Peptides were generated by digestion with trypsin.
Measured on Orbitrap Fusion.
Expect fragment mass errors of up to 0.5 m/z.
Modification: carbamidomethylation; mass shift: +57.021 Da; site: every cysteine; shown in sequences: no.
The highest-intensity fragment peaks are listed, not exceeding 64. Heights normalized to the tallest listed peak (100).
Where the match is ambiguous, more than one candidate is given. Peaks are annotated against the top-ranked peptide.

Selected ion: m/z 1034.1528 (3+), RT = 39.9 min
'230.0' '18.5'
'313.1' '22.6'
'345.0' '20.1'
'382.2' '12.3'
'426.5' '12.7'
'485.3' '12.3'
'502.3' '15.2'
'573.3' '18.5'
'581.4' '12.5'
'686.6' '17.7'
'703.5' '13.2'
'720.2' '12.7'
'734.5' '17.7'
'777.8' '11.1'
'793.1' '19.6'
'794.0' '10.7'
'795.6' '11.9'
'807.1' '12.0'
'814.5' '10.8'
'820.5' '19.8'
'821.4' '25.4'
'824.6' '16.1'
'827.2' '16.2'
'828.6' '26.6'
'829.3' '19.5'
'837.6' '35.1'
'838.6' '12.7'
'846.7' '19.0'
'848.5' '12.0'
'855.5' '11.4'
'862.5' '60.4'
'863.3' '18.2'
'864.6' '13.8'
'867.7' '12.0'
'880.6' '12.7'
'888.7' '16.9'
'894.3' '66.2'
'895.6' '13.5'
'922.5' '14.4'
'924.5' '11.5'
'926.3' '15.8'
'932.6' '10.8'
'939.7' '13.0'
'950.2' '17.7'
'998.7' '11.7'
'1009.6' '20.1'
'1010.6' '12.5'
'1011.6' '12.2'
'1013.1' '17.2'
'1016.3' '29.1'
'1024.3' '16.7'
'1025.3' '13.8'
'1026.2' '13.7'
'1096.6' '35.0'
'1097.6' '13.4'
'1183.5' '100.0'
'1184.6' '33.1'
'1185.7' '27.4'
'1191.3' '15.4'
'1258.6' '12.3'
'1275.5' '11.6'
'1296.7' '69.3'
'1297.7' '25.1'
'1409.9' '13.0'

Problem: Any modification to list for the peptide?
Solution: The answer is yes: oxidation on M6.

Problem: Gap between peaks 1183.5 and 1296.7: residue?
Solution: The two peaks differ by 113.2; this matches leucine or isoleucine (L/I), residue mass 113.1.

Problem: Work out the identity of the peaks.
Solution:
  502.3 y4
  734.5 y6 +TM
  821.4 y7 +S
  922.5 y8 +T
  1009.6 y9 +S
  1096.6 y10 +S
  1183.5 y11 +S
  1296.7 y12 +I
  1409.9 y13 +I
  1191.3 y22(2+)
  230.0 b2 +TQ
  345.0 b3 +D
  573.3 b5 +VE
  720.2 b6 +M(ox)
  848.5 b7 +K
  846.7 b15(2+)
  485.3 y4-17
  1275.5 b11-17
  837.6 b15-18(2+) or y23-18(3+)
  894.3 b16-18(2+) or b16-17(2+)
  1010.6 y9 13C
  1097.6 y10 13C
  1184.6 y11 13C
  1297.7 y12 13C

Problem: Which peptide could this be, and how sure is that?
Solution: TQDVEM(ox)KDNNTPSQSIISSSTSTMQNLK
How sure: 0.99

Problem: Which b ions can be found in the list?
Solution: b2, b3, b5, b6, b7 and b15.

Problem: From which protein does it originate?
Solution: 26S proteasome non-ATPase regulatory subunit 3 homolog A (RPN3A, Q9LNU4), residues 2 to 29; number of other genes with the same peptide: 3.